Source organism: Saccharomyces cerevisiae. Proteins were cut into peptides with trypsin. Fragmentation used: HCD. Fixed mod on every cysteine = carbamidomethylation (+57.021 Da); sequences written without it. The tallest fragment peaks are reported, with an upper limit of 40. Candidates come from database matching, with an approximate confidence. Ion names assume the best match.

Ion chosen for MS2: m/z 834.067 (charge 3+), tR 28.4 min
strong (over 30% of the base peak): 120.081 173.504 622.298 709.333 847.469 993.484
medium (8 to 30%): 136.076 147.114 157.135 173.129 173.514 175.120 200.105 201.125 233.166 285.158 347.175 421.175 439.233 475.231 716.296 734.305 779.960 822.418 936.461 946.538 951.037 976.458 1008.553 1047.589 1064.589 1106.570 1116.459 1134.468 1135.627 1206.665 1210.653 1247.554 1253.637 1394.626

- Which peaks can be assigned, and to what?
  175.120 (y1 +R), 475.231 (y4 +NAD), 622.298 (y5 +F), 709.333 (y6 +S), 822.418 (y7 +L), 936.461 (y8 +N), 993.484 (y9 +G), 1106.570 (y10 +L), 1253.637 (y11 +F), 421.175 (b4), 734.305 (b7 +PSE), 1134.468 (b11), 1247.554 (b12 +L), 1394.626 (b13 +F), 976.458 (y9-17), 716.296 (b7-18), 1116.459 (b11-18), 173.129 (int LS-28), 201.125 (int LS), 285.158 (int LGN), 120.081 (imm(F))

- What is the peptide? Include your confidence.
  FGDTPSEPSDTLFLGNLSFNADR [near certain, 99%]

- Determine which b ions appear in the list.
  b4, b7, b11, b12 and b13.